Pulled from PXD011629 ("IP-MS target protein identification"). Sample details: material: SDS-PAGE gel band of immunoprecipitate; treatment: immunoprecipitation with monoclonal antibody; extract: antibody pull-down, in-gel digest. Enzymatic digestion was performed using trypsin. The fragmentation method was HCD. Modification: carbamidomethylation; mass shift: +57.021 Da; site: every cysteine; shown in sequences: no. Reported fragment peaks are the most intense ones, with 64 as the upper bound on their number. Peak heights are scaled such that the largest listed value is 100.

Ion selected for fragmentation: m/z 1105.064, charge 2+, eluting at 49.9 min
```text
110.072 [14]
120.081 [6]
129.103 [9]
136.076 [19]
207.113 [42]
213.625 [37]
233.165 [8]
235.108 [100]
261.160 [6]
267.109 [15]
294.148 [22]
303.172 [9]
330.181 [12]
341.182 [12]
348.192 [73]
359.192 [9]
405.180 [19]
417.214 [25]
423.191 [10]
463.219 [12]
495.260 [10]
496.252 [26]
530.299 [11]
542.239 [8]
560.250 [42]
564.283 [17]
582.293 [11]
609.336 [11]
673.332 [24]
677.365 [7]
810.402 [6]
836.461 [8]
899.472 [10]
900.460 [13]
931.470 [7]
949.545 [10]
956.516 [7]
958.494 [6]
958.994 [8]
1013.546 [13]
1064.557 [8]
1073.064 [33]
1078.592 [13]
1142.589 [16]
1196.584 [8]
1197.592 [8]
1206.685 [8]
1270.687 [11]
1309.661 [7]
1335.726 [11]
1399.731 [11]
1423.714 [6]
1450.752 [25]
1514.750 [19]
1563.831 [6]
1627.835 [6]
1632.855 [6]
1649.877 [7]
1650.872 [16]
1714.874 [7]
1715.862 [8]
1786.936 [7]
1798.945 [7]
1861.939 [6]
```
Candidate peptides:
1. AYIFSIDEKELNILHEM(ox)K - 99%
Mods: oxidation on M17 | Elemental formula: C100H157N23O31S | Matched intensity: 87% | Backbone bonds with an ion: 15 of 17 | Organism: Homo sapiens
Explained peaks: 110.072 = H immonium | 120.081 = F immonium | 129.103 = y1-H2O | 136.076 = Y immonium | 207.113 = a2 | 233.165 = internal IF-CO | 235.108 = b2 | 261.160 = internal IF | 267.109 = internal HE | 294.148 = y2 | 330.181 = b3-H2O | 348.192 = b3 | 359.192 = y3-CH4SO | 405.180 = y3-H2O | 423.191 = y3 | 463.219 = internal FSID | 495.260 = b4 | 496.252 = y4-CH4SO | 542.239 = y4-H2O | 560.250 = y4 | 564.283 = b5-H2O | 582.293 = b5 | 609.336 = y5-CH4SO | 673.332 = y5 | 677.365 = b6-H2O | 810.402 = b7 | 836.461 = y7-CH4SO | 899.472 = y15-CH4SO++ | 900.460 = y7 | 931.470 = y15++ | 949.545 = y8-CH4SO | 958.494 = b16++ | 958.994 = b16++ isotope | 1013.546 = y8 | 1073.064 = prec-CH4SO++ | 1078.592 = y9-CH4SO | 1142.589 = y9 | 1196.584 = b10 | 1197.592 = b10 isotope | 1206.685 = y10-CH4SO | 1270.687 = y10 | 1309.661 = b11 | 1335.726 = y11-CH4SO | 1399.731 = y11 | 1423.714 = b12 | 1450.752 = y12-CH4SO | 1514.750 = y12 | 1563.831 = y13-CH4SO | 1627.835 = y13 | 1632.855 = b14-NH3 | 1649.877 = b14 | 1650.872 = y14-CH4SO | 1714.874 = y14 | 1786.936 = b15 | 1861.939 = y15